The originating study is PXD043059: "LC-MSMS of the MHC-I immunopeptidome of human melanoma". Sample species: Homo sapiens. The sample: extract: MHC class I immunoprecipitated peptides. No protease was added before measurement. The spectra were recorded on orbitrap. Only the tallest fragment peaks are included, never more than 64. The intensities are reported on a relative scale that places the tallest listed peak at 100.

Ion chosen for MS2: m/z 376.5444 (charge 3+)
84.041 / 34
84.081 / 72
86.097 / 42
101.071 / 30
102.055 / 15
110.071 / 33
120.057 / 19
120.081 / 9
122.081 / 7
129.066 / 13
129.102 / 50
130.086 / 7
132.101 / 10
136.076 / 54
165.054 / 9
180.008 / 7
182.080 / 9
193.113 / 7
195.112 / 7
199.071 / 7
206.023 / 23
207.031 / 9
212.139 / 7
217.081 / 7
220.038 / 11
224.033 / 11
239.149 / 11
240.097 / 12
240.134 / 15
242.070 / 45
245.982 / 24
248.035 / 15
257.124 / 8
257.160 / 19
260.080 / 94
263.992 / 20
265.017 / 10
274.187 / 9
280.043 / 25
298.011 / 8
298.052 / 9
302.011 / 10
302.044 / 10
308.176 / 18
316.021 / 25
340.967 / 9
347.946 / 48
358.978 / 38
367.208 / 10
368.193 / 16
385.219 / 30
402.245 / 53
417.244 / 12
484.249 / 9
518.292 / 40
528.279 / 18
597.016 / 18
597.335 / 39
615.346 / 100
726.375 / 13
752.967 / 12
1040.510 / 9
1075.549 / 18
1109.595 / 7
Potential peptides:
#1 KQQQPTREL (confidence 0.99)
Mods: none; Elemental formula: C47H82N16O16; Calculated monoisotopic mass: 1126.6095 Da; Precursor error: +1.7 ppm; Explained intensity: 37%; Cleavages seen: 6 of 8; Protein: Zinc finger protein RFP (TRIM27, P14373); Organism: Homo sapiens; Residues whose order the peaks leave open: K1-Q2, R7-E8
Identified fragments: 84.081 [imm K-NH3], 86.097 [imm L/I], 101.071 [imm Q], 102.055 [imm E], 120.081 [b2-H2O++], 132.101 [y1], 193.113 [b3++], 239.149 [b2-H2O], 240.134 [b2-NH3], 257.160 [b2], 308.176 [y5++], 367.208 [b3-H2O], 368.193 [b3-NH3], 385.219 [b3], 417.244 [y3], 484.249 [internal-PTRE], 518.292 [y4], 597.335 [y5-H2O], 615.346 [y5], 726.375 [y6-NH3]